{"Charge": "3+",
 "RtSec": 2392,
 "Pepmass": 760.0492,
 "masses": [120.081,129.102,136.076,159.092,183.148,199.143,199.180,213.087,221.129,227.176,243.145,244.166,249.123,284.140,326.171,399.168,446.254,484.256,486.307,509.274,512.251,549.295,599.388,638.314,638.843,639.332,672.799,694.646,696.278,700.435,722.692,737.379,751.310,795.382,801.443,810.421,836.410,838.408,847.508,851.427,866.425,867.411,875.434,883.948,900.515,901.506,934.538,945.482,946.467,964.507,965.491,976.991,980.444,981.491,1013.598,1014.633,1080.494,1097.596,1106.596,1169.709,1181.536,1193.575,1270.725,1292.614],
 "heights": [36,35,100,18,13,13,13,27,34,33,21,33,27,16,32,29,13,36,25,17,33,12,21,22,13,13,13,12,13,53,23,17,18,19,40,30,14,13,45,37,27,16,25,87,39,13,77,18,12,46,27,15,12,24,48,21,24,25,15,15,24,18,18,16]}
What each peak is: 244.166 [y2]; 486.307 [y4]; 599.388 [y5]; 700.435 [y6]; 847.508 [y7]; 934.538 [y8]; 1097.596 [y9]; 549.295 [y9²⁺]; 883.948 [y15²⁺]; 976.991 [y16²⁺]; 326.171 [b3]; 512.251 [b4]; 795.382 [b6]; 866.425 [b7]; 1181.536 [b10]; 129.102 [y1-H2O]; 875.434 [y15-NH3²⁺]; 183.148 [a2]; 484.256 [a4]; 213.087 [int. PD]; 221.129 [int. FT-CO]; 243.145 [int. NK]; 249.123 [int. FT]; 284.140 [int. WP]; 399.168 [int. PDW]; 120.081 [F immonium]; 136.076 [Y immonium]; 159.092 [W immonium]
Peptide call: LPDWPWANSNYSFTINKPK
ID confidence: 99%
PTMs: none
Elemental formula: C108H152N26O29
Calculated monoisotopic mass: 2277.1219 Da
Precursor mass error: +1.7 ppm
Matched intensity: 56%
Organism: Cellulophaga lytica
Specificity: one end was not made by the enzyme
Order taken from the database: L1-D3, P5-W6, N8-N10, N16-K17, P18-K19

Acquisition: Species in the dataset: Cellulophaga lytica and Pseudosulfitobacter pseudonitzschiae. Sample conditions: material: cells from agar colonies; medium: RMAR agar (1.2% agar). Digest: trypsin. Fragmentation was carried out by HCD, with Orbitrap Exploris 480 as the instrument.